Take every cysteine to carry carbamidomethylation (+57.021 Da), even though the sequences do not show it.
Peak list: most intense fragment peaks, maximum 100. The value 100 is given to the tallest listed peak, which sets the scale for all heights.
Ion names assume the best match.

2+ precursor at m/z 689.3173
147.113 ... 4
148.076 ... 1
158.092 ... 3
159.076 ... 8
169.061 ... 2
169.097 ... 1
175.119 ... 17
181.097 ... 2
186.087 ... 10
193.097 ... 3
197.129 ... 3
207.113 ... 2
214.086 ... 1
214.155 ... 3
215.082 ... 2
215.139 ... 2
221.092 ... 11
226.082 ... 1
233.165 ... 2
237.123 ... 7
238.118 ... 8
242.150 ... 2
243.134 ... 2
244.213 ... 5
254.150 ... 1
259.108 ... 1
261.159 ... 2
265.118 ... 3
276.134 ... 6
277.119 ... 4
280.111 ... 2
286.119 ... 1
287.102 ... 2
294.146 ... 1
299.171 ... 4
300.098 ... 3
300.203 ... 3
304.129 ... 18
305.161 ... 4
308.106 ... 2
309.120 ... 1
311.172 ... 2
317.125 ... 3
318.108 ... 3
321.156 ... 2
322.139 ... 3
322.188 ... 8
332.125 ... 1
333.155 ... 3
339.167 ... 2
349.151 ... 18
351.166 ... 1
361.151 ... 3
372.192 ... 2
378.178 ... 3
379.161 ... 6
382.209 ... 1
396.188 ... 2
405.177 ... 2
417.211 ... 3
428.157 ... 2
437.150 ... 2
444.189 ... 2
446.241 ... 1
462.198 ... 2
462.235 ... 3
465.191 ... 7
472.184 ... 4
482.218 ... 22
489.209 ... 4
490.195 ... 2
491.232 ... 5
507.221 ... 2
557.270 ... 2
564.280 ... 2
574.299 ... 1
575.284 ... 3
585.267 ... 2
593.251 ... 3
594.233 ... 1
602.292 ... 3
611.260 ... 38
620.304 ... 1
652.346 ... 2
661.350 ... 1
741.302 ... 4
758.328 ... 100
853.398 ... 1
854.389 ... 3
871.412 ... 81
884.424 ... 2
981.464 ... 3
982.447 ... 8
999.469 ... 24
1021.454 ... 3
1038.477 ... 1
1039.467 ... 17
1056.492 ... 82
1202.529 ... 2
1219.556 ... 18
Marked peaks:
158.092,y1-NH3
159.076,b2
175.119,y1
186.087,internal GQ
193.097,internal YG-CO
214.155,internal QL-CO
221.092,internal YG
233.165,internal LF-CO
237.123,internal TY-CO
242.150,internal QL
259.108,internal FE-H2O
261.159,internal LF
265.118,internal TY
277.119,internal FE
280.111,internal CF-CO
294.146,a3
299.171,internal GQL
304.129,b3-H2O
305.161,y2-NH3
308.106,internal CF
322.139,b3
322.188,y2
349.151,internal YGQ
351.166,a4
361.151,b4-H2O
379.161,b4
437.150,internal FEC
446.241,internal GQLF
462.235,internal YGQL
465.191,y3-NH3
482.218,y3
489.209,b5-H2O
490.195,b5-NH3
491.232,y7-H2O++
507.221,b5
593.251,y4-H2O
594.233,y4-NH3
602.292,b6-H2O
611.260,y4
620.304,b6
741.302,y5-NH3
758.328,y5
853.398,y6-H2O
854.389,y6-NH3
871.412,y6
981.464,y7-H2O
982.447,y7-NH3
999.469,y7
1038.477,y8-H2O
1039.467,y8-NH3
1056.492,y8
1202.529,y9-NH3
1219.556,y9
Matches:
1. GTYGQLFECFR (prob. 0.99)
Error: +1.3 ppm
Cleavages seen: 9 of 10
Protein match: WH2 domain-containing protein (EHI_016130, C4MAN6)
Position in protein: 198-208
Species: Entamoeba histolytica
Observed mass: 1376.620 Da
Residues whose order the peaks leave open: G1-T2

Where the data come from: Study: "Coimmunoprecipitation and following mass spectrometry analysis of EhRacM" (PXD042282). Sample from Entamoeba histolytica HM-1:IMSS. Digestion protease: trypsin. Source instrument: Orbitrap Fusion Lumos.